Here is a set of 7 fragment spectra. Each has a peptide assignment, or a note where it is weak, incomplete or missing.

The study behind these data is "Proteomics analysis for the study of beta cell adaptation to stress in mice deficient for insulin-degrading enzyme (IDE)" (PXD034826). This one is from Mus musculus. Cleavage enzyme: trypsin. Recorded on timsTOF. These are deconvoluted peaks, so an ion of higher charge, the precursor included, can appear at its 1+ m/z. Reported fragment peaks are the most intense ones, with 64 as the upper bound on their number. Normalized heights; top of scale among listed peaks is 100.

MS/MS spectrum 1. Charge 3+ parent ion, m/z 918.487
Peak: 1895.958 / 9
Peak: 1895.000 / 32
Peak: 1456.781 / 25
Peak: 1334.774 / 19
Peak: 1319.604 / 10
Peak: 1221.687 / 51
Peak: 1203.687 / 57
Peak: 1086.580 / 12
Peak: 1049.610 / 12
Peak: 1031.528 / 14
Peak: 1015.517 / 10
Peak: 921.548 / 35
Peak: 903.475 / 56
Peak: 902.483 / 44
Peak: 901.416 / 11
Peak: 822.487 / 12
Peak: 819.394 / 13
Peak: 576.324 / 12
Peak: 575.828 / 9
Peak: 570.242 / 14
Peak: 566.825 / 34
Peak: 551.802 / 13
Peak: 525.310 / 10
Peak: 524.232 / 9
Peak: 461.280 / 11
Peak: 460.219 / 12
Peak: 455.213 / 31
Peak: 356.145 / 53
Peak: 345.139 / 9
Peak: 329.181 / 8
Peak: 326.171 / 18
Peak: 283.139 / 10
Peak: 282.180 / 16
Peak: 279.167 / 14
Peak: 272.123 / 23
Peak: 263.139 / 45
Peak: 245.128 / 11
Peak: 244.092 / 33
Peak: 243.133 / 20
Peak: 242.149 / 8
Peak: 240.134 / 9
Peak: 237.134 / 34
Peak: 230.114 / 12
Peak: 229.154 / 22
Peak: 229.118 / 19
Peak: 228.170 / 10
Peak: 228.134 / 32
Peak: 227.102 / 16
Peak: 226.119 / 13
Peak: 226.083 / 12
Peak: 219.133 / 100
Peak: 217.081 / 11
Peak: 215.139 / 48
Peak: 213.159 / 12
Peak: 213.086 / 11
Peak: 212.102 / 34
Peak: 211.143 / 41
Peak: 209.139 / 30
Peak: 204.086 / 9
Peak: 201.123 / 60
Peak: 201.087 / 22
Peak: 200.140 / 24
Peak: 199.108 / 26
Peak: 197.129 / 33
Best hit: RPLIDQVVQTALSETQDPEEVSVTV
P(correct): 0.90
Lower-ranked matches: nothing close
Monoisotopic mass: 2752.4131 Da; Cleavage: one end was not made by the enzyme; Residues whose order the peaks leave open: R1-V7, S13-D17, P18-V23, T24-V25
Annotated peaks:
ion	m/z
y2-H2O	201.123
y2	219.133
b2-NH3	237.134
internal-VQT	329.181
internal-TQD	345.139
internal-PEE	356.145
internal-PEEV	455.213
b8++	461.280
b9++	525.310
b10-H2O++	566.825
b10++	575.828
b7	822.487
b8	921.548
b9	1049.610
b11-H2O	1203.687
b11	1221.687
b12	1334.774
b17	1895.000

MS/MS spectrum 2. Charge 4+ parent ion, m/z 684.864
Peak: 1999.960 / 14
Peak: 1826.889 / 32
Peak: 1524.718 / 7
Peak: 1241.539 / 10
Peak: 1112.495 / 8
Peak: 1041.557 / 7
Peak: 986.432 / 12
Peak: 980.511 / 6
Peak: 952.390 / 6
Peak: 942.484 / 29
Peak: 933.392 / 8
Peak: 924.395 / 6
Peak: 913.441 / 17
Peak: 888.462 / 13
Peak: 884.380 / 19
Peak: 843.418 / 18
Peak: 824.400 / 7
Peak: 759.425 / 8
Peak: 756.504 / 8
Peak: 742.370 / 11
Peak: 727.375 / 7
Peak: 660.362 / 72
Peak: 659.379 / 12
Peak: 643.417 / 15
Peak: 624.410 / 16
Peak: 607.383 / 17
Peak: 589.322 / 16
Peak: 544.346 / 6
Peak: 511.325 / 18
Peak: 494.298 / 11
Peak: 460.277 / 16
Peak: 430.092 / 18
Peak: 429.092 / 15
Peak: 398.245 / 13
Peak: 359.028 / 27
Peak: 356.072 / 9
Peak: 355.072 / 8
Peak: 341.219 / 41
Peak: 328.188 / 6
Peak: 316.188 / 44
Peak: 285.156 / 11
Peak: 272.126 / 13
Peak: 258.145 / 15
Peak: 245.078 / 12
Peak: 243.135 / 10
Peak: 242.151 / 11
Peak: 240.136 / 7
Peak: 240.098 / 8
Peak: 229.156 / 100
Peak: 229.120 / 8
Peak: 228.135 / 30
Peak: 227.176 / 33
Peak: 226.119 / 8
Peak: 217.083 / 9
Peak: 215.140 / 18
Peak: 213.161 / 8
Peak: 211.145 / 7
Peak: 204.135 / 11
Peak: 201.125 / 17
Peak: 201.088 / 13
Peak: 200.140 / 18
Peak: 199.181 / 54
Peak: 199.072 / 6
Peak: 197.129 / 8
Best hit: LLNLGLITESQAHTLEDEVAEALQ[Deamidated]K
P(correct): 0.85
Lower-ranked matches: something unlisted 0.15
Monoisotopic mass: 2735.4229 Da; From protein: Secretogranin-3 (Scg3, P47867); Residues whose order the peaks leave open: L4-G5, T8-A12, H13-D17, A22-K25
Annotated peaks:
ion	m/z
a2	199.181
b2	227.176
y2-H2O	258.145
internal-AEA	272.126
internal-NLG	285.156
b3	341.219
y4	460.277
b5-NH3	494.298
b5	511.325
y5	589.322
b6-NH3	607.383
b6	624.410
y6	660.362
y13++	742.370
y7	759.425
y8	888.462
b18-H2O++	980.511
y18	1999.960

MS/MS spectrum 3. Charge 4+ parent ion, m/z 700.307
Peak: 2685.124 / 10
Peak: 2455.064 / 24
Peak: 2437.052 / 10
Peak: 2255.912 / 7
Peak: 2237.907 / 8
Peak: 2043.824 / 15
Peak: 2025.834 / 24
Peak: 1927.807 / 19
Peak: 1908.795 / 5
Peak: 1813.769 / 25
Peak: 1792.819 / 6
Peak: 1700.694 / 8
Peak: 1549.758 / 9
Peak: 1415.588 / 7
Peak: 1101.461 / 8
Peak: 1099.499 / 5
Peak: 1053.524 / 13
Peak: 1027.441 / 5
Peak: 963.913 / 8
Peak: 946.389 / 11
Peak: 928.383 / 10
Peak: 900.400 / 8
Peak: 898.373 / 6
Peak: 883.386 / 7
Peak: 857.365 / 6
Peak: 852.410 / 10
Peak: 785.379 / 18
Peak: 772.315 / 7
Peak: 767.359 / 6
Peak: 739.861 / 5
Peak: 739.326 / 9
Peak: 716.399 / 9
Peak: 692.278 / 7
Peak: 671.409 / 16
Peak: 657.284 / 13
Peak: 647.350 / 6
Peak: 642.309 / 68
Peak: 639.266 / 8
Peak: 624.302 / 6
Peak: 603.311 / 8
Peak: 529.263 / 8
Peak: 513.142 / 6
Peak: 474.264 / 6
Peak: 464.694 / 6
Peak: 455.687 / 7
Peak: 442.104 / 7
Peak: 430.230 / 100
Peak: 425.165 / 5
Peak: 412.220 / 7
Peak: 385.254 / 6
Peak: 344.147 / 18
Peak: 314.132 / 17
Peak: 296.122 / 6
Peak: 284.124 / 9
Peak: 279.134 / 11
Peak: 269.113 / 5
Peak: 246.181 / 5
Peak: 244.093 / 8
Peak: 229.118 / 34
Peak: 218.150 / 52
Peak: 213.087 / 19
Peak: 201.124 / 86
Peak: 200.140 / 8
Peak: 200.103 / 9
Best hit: IDDPTDSKPEDWDKPEHIPDPDAK + a calcium ion in place of two protons (+37.947 Da) (site open)
P(correct): 0.40
Lower-ranked matches: something unlisted 0.60
Annotated peaks:
ion	m/z
y2-H2O	200.140
a2	201.124
internal-DP	213.087
y2	218.150
b2	229.118
internal-PDA	284.124
internal-DPT-H2O	296.122
internal-DPT	314.132
b3	344.147
y4-H2O	412.220
internal-PDPD	425.165
y4	430.230
internal-PTDSK	529.263
y6-H2O	624.302
b6-H2O	639.266
y6	642.309
y22+++	857.365
y16++	963.913
y16-H2O	1908.795
b17	2043.824
y21-H2O	2437.052
y21	2455.064
y23	2685.124

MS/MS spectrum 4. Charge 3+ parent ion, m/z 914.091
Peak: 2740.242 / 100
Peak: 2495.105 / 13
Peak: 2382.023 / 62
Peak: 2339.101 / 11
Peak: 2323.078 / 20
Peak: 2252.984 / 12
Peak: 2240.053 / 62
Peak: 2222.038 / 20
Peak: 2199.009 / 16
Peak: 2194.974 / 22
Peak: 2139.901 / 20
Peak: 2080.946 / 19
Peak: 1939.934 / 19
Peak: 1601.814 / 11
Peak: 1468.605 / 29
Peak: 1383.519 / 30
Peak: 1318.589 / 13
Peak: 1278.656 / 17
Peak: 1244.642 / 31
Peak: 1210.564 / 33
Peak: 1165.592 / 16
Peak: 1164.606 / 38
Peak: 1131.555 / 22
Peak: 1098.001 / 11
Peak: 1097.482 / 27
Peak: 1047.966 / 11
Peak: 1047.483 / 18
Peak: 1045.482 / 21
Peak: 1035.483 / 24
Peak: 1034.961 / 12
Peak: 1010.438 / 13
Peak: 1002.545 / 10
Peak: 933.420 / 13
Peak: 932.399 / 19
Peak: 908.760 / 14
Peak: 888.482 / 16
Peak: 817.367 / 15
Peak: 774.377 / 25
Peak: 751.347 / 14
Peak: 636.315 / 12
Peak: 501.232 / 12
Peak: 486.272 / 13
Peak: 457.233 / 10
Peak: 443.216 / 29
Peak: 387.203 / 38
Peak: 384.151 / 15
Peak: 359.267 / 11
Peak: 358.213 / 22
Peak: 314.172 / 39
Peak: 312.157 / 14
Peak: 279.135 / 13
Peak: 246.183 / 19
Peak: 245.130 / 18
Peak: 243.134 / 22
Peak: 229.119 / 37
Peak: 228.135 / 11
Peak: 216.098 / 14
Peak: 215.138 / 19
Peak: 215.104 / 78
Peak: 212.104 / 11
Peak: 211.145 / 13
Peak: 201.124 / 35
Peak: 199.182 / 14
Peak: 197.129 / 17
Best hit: DATNVGDEGGFAPNILENSEALELVK plus a calcium ion in place of two protons (+37.947 Da), site not determined
P(correct): 0.30
Lower-ranked matches: something unlisted 0.70
Annotated peaks:
ion	m/z
y2	246.183
internal-EAL	314.172
y3	359.267
b4-H2O	384.151
internal-EALE	443.216
b5	501.232
y9	1002.545
b14	1383.519
b21	2139.901
y21-H2O	2222.038
y21	2240.053
b22	2252.984
y22	2339.101
b23	2382.023
b24	2495.105

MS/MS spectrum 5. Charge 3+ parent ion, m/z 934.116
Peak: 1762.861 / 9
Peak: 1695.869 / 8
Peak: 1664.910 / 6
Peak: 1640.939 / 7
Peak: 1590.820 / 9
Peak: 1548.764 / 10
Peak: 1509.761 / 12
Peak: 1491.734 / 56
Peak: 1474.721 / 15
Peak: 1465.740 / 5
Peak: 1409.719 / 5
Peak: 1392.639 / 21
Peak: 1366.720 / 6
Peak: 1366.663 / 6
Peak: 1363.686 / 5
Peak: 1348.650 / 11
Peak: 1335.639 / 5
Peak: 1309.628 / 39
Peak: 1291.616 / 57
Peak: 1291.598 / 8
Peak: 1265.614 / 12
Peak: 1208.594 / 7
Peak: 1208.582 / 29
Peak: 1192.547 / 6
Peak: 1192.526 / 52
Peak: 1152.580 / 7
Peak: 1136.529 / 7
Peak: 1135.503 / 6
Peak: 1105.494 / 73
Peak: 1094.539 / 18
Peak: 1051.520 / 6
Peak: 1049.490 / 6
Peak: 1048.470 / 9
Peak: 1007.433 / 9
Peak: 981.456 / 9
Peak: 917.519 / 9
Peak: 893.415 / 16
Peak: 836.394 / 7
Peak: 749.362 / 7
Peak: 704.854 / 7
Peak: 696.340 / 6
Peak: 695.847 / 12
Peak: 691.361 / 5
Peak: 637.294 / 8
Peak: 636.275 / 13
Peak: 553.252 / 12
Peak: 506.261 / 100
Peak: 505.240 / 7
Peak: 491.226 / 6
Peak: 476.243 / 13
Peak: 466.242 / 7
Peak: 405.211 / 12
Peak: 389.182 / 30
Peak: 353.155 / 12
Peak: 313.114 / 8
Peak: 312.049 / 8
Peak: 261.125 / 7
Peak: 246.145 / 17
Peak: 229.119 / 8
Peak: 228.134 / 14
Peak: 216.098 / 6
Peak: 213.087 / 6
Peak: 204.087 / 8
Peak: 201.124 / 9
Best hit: no peptide assigned

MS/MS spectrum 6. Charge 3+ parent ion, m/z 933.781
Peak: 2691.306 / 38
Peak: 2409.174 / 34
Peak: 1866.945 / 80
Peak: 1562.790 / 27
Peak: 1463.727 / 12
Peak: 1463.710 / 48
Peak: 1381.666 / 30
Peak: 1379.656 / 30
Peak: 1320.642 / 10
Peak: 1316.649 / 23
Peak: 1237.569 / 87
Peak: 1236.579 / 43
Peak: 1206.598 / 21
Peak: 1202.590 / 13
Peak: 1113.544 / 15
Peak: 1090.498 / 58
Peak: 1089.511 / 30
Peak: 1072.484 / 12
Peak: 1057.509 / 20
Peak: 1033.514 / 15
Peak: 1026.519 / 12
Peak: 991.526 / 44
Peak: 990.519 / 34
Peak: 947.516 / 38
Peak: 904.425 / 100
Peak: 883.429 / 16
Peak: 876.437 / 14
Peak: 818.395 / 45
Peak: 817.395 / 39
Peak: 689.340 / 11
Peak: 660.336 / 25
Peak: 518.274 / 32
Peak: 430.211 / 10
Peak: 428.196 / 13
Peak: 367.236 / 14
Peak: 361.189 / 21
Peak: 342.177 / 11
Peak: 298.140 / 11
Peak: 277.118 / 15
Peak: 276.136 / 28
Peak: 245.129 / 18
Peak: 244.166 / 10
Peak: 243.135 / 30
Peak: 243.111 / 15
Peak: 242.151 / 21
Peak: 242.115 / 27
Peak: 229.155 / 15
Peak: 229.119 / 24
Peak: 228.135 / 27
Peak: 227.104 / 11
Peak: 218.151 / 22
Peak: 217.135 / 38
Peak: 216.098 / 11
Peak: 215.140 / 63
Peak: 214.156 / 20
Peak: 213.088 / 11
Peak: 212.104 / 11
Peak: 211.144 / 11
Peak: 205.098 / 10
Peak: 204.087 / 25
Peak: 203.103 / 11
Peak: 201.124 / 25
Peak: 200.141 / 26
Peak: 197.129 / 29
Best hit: SGPFGQIFRPDNFVFGQ[Deamidated]SGAGNNWAK
P(correct): 0.95
Lower-ranked matches: nothing close
Monoisotopic mass: 2798.3201 Da; Residues whose order the peaks leave open: S1-P3, F4-Q6, I7-R9, P10-D11, G16-Q17, G19-A20, G21-N22, N23-W24, A25-K26
Annotated peaks:
ion	m/z
y2-H2O	200.141
y2-NH3	201.124
internal-SGA	216.098
y2	218.151
b3	242.115
internal-AGN	243.111
internal-NFV	361.189
b5-H2O	428.196
internal-PFGQ	430.211
y4	518.274
y6	689.340
y8	817.395
y9	904.425
b9	990.519
y11-H2O	1072.484
y11	1090.498
y20++	1113.544
b11	1202.590
y12	1237.569
b12	1316.649
b13	1463.710
b14	1562.790

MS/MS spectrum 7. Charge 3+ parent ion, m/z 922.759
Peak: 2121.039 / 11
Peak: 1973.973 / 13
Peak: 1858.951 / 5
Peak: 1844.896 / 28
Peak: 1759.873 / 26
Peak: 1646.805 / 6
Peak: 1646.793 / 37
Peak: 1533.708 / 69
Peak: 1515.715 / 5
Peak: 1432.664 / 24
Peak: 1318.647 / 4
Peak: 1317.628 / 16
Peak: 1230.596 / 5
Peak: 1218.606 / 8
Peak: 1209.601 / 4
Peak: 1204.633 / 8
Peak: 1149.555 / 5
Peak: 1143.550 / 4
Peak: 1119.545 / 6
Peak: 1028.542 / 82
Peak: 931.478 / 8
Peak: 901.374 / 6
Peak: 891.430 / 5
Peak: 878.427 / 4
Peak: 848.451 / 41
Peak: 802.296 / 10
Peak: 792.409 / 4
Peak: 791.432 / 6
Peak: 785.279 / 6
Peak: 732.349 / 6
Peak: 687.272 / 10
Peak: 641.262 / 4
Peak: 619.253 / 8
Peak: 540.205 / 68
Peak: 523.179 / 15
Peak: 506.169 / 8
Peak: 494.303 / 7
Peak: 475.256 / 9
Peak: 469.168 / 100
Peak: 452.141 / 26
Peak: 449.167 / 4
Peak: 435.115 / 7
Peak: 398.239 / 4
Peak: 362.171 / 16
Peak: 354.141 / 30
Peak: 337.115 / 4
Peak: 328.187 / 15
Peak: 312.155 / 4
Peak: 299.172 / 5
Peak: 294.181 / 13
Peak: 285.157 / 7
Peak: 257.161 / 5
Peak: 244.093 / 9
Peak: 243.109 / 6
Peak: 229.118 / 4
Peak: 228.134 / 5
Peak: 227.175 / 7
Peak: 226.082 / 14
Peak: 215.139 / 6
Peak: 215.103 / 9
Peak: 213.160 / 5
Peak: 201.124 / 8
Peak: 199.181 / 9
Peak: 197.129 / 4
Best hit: Q[Deamidated]NQDAFDVIITDSSDPMGHAESLFK
P(correct): 0.40
Lower-ranked matches: QN[Deamidated]QDAFDVIITDSSDPMGHAESLFK 0.10; QNQDAFDVIITDSSDPMGHAESLFK with an M+1 precursor 0.05; something unlisted 0.45
The 1 Da shift has two readings: isotope or deamidation.
Annotated peaks, assuming the first:
ion	m/z
b2-H2O	226.082
b2	244.093
y2	294.181
internal-DVI	328.187
b3-H2O	354.141
internal-FDV	362.171
internal-DAFD	449.167
b4-H2O	469.168
internal-FDVI	475.256
y4	494.303
b5-H2O	540.205
b6-H2O	687.272
b7-H2O	802.296
b8-H2O	901.374